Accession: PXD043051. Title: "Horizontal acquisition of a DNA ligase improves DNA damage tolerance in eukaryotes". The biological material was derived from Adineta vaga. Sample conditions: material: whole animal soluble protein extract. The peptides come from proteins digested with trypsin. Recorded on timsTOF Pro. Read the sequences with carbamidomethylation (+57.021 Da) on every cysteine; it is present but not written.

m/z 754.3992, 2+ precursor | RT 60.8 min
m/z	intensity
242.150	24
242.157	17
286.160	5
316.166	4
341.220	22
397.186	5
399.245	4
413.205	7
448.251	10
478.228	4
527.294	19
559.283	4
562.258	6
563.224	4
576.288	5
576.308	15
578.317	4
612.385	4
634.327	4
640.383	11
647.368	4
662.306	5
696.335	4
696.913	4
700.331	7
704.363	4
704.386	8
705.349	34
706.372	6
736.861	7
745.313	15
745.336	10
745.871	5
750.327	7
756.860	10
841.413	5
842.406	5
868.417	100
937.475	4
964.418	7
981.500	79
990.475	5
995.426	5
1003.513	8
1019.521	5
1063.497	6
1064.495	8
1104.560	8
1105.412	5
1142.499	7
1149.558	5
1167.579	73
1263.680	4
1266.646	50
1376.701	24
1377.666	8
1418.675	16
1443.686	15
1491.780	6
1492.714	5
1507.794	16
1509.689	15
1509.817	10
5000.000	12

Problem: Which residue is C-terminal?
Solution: R, that is, arginine.

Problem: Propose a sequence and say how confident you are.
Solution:
* IQVWLYEQATTR - 99%

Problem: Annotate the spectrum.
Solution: b2 = 242.15; b3 = 341.22; y4 = 448.25; b4 = 527.29; y5-NH3 = 559.28; y5 = 576.31; a5 = 612.39; b5 = 640.38; y6 = 705.35; y7 = 868.42; y8 = 981.50; y9-H2O = 1149.56; y9 = 1167.58; y10 = 1266.65; y11-H2O = 1376.70; y11-NH3 = 1377.67; p = 1507.79

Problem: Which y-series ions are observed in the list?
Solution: y4, y5, y6, y7, y8, y9 and y10.

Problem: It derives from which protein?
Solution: Small nuclear ribonucleoprotein E (EDS130_LOCUS23133, A0A813WEB9, Adineta ricciae), residues 31 to 42 (other genes whose proteins hold it: 4).